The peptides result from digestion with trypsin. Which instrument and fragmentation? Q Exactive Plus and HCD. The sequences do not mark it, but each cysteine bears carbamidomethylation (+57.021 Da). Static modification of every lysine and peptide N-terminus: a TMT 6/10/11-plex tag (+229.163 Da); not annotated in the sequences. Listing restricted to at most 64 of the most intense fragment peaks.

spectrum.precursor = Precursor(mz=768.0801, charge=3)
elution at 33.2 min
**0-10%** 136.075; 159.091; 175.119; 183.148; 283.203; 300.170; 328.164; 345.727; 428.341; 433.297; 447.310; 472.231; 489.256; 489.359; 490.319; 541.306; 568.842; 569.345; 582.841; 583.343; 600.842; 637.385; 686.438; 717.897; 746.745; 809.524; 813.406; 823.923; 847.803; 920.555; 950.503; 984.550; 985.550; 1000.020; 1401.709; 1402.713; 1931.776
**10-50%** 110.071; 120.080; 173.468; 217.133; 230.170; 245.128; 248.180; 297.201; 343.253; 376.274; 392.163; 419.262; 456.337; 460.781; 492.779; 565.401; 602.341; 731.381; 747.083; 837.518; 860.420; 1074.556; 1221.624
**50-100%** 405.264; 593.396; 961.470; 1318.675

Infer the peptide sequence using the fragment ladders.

For the precursor at m/z 768.0801 in charge state 3+, the neutral mass is 2301.218 Da.

y-ion ladder, read starting at the C-terminus, from H2O plus a proton (19.018):
y1 175.119: +156.101 = R
y3 489.256: +314.137 = a gap (could be Q + W, in either order)
y4 602.341: +113.085 = L/I
y5 731.381: +129.040 = E
y6 860.420: +129.039 = E
y7 961.470: +101.050 = T
y8 1074.556: +113.086 = L/I
y9 1221.624: +147.068 = F
y10 1318.675: +97.051 = P
The gap from the last y ion to the whole peptide (MH+) is 983.55, which corresponds to an unassigned stretch

Reading from the N-terminal end, the b series starts at a proton (1.007):
b1 343.253: +342.246 = L/I with the terminal +229.16
b2 456.337: +113.084 = L/I
b3 593.396: +137.059 = H
b5 837.518: +244.122 = a gap (could be F + P, or L/I + M, in either order)
b6 984.550: +147.032 = M(+15.99)

These singly charged ions give only part of the sequence: LLH[244.122]M[Oxidation]PFLTEEL[314.137]R. Read L as L or I.

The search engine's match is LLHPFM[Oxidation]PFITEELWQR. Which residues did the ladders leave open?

PF accounts for the 244.122 gap (calc. 244.121).
WQ accounts for the 314.137 gap (calc. 314.138).
The whole peptide comes to 2301.218 Da, against 2301.218 measured.

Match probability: 0.99
Ions assigned:
593.396 → b3
1318.675 → y10
961.470 → y7
456.337 → b2
492.779 → b6++
1074.556 → y8
245.128 → PF internal
217.133 → PF-CO internal
419.262 → b5++
297.201 → b3++
392.163 → PFM[Oxidation] internal
1221.624 → y9
565.401 → a3
230.170 → intact tag
120.080 → Imm-F
860.420 → y6
837.518 → b5
731.381 → y5
343.253 → b1
110.071 → Imm-H
747.083 → prec-CH4SO+++ M+1
602.341 → y4
1402.713 → y11-CH4SO M+1
1401.709 → y11-CH4SO
175.119 → y1
920.555 → b6-CH4SO
345.727 → b4++
985.550 → b6 M+1
984.550 → b6
159.091 → Imm-W
809.524 → a5
489.256 → y3
746.745 → prec-CH4SO+++
428.341 → a2
472.231 → y3-NH3
541.306 → b7++
300.170 → LW internal